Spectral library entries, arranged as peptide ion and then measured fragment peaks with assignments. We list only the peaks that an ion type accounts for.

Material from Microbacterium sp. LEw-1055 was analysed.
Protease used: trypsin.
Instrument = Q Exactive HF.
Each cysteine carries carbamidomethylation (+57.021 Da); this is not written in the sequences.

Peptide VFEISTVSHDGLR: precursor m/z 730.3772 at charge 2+
110.071	700	imm. H
120.081	999	imm. F
175.119	240	y1
219.148	715	a2
247.144	708	b2
277.119	145	FE internal
345.224	217	y3
376.186	272	b3
684.343	405	y6
971.489	555	y9
Estimated probability: 0.90

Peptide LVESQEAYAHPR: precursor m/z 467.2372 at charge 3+
101.071	346	imm. Q
110.072	317	imm. H
136.076	286	imm. Y
175.119	339	y1
185.165	999	a2
213.160	147	b2
216.098	140	SQ internal
229.119	90	VE internal
272.172	686	y2
409.233	142	y3
480.268	421	y4
643.331	311	y5
714.363	411	y6
Estimated probability: 0.99

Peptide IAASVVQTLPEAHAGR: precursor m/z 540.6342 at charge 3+
131.082	52	AS-CO internal
157.134	664	a2
159.077	61	AS internal
175.119	224	y1
185.129	645	b2
209.104	67	AH internal
212.103	265	QT-H2O internal
227.103	54	PE internal
228.135	161	VQ internal
230.113	72	QT internal
256.166	57	b3
303.177	65	y3
311.171	191	VQT-H2O internal
325.186	96	b4-H2O
329.181	87	VQT internal
440.236	65	y4
511.275	252	y5
737.367	999	y7
850.441	161	y8
951.495	251	y9
1062.523	60	y10-NH3
Estimated probability: 0.99